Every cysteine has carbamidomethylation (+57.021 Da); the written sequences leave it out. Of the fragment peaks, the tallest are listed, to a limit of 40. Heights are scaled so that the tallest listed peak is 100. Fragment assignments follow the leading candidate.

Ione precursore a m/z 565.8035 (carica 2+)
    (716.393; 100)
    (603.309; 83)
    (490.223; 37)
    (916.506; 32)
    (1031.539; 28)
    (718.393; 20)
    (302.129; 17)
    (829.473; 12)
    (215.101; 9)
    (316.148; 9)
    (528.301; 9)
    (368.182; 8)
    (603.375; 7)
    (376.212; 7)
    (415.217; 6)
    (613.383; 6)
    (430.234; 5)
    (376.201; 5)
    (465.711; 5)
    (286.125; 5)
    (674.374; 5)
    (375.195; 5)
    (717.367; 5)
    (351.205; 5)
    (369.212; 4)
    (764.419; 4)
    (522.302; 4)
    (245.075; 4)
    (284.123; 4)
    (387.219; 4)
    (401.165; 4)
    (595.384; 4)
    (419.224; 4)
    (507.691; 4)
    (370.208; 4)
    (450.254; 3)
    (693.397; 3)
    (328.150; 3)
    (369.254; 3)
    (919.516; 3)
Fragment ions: 375.195 y3+ +EAR; 490.223 y4+ +D; 603.309 y5+ +I; 716.393 y6+ +L; 829.473 y7+ +I; 916.506 y8+ +S; 1031.539 y9+ +D; 215.101 b2+ +VD; 302.129 b3+ +S; 415.217 b4+ +I; 528.301 b5+ +L; 284.123 b3-H2O+; 387.219 a4+; 245.075 internal DE; 316.148 internal DSI
Best match: VDSILIDEAR (prob. 99%)
Mass error: -4.8 ppm
Intensity explained: 73%
Backbone bonds with an ion: 7 of 9
Protein match: Protein translocase subunit SecA (secA, B8H392)
Residues: 210-219
Neutral mass: 1129.592 Da
Peptide ends: one end was not made by the enzyme
Stretches of unproven order: E8-R10

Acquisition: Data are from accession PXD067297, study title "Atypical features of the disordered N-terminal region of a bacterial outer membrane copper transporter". The sample originates from Caulobacter vibrioides NA1000. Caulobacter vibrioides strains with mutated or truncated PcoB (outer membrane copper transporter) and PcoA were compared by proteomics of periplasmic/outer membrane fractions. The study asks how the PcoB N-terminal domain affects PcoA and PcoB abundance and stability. enzyme=trypsin. These spectra were measured on timsTOF Pro.